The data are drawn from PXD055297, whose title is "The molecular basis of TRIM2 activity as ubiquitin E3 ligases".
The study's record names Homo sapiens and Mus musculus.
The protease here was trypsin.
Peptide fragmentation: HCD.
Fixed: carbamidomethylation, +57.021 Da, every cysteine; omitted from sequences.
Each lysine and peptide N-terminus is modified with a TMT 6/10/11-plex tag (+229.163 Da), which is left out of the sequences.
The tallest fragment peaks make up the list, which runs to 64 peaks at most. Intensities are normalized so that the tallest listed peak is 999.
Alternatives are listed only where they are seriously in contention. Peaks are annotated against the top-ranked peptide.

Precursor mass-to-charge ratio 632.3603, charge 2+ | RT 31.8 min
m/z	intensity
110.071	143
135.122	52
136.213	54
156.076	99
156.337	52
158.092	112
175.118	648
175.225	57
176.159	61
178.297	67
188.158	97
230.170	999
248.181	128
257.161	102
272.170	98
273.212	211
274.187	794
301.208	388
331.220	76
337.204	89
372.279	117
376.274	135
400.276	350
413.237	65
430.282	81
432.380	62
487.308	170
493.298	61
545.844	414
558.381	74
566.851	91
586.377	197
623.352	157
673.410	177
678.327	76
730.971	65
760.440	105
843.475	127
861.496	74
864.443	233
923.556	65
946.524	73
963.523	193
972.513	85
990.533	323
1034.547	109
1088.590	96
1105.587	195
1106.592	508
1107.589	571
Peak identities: 158.092: y1-NH3+; 175.118: y1+; 230.170: whole tag; 257.161: y2-NH3+; 273.212: a1+; 274.187: y2+; 301.208: b1+; 372.279: a2+; 400.276: b2+; 487.308: b3+; 558.381: a4+; 586.377: b4+; 623.352: precursor-H2O++; 673.410: b5+; 760.440: b6+; 843.475: b7-H2O+; 861.496: b7+; 864.443: y8+; 972.513: b8-H2O+; 990.533: b8+
Assignment: AVSVSSTEVR (very high)
Modified residues: only the fixed ones
Chemical formula: C50[13C]4H95N14[15N]O19
Calculated mass: 1262.7033 Da
Mass error: +2.2 ppm
Explained intensity: 58%
Bond coverage: 9 of 9
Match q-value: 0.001
Neutral mass: 1262.706 Da
Order not shown by the fragments: none